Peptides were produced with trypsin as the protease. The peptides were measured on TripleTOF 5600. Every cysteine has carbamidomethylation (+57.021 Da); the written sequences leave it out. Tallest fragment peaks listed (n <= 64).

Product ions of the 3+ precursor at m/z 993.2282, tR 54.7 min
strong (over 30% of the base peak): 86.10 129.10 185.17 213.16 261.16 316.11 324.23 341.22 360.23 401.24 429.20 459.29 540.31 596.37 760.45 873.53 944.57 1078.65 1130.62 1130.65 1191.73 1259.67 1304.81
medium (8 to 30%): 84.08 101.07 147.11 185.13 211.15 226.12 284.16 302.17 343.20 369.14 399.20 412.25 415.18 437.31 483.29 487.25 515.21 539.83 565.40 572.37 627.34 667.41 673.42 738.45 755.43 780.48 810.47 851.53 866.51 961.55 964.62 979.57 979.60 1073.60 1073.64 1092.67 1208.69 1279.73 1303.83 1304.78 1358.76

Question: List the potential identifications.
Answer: VIQAGASKPLLIIAEDVEGEALSTLVVNK, very high, 99%

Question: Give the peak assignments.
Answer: 261.16: y2 | 360.23: y3 | 1191.73: b12 | 86.10: imm(L/I) | 1078.65: b11 | 760.45: y7 | 1259.67: y12 | 459.29: y4 | 1130.65: y11 | 341.22: b3 | 185.17: a2 | 316.11: int AED | 944.57: y9 | 429.20: int IAED | 873.53: y8 | 129.10: y1-H2O | 401.24: int STLV | 1304.81: b13 | 324.23: int PLL | 596.37: b12++ | 213.16: b2 | 540.31: b6 | 412.25: b4 | 673.42: y6 | 627.34: b7 | 572.37: y5 | 101.07: imm(Q) | 437.31: int PLLI | 284.16: int LST-H2O | 147.11: y1 | 185.13: int IA | 810.47: b16++ | 302.17: int LST | 343.20: y3-NH3 | 483.29: b10++ | 755.43: b8 | 84.08: imm(K-NH3) | 539.83: b11++ | 1358.76: y13 | 1073.64: y10

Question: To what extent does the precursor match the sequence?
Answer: The mass error is -4.0 ppm, as the calculated m/z is 993.2322.

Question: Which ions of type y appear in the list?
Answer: y1, y2, y3, y4, y5, y6, y7, y8, y9, y10, y11, y12 and y13.